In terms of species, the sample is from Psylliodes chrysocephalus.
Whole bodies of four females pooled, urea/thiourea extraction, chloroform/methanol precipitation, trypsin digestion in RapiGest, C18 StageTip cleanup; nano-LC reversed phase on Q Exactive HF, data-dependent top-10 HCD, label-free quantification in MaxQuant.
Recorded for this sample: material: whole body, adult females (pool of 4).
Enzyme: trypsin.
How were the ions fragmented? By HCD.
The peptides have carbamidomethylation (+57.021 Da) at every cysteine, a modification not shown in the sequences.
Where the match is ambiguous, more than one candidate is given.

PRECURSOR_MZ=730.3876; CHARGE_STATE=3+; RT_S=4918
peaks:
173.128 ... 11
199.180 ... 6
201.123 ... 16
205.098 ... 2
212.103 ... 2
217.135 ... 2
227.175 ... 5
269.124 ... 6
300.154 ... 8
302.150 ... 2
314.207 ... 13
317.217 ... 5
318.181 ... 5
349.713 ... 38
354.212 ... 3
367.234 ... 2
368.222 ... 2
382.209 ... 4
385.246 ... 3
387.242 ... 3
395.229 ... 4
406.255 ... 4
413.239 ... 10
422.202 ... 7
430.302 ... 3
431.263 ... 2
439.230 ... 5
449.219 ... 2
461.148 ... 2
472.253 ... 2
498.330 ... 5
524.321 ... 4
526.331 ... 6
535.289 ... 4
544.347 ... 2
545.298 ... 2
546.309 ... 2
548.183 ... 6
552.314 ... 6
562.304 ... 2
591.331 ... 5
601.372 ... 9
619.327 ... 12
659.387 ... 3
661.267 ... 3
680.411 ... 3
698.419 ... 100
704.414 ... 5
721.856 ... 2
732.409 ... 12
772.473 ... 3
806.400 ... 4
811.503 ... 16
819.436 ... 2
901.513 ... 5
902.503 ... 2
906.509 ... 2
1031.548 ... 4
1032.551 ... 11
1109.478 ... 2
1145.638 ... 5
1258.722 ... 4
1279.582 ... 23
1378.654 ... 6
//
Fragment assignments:
317.217	y3
430.302	y4
544.347	y5
601.372	y6
698.419	y7
349.713	y7²⁺
811.503	y8
406.255	y8²⁺
472.253	b5
619.327	b6
732.409	b7
819.436	b8
1279.582	b12
1378.654	b13
562.304	y11-NH3²⁺
591.331	a6
704.414	a7
173.128	internal-IS-CO
201.123	internal-IS
205.098	internal-FG
269.124	internal-PGN
302.150	internal-GPF
318.181	internal-GFI
367.234	internal-VLPG
382.209	internal-LPGN
439.230	internal-PGNLG
449.219	internal-PFGF
461.148	internal-TEDD
552.314	internal-PGNLGI
Plausible peptides:
  LGPFGFISTEDDVLPGNLGIK [confident]
Modifications: none; Explained intensity: 67%; Bond coverage: 11 of 20; Source protein: Carboxylic ester hydrolase (PSYICH_LOCUS5101, A0A9P0GAY5); Protein positions: 163-183; Taxon: Psylliodes chrysocephalus; Neutral mass: 2188.141 Da; Stretches of unproven order: L1-G5, T9-D12, G19-K21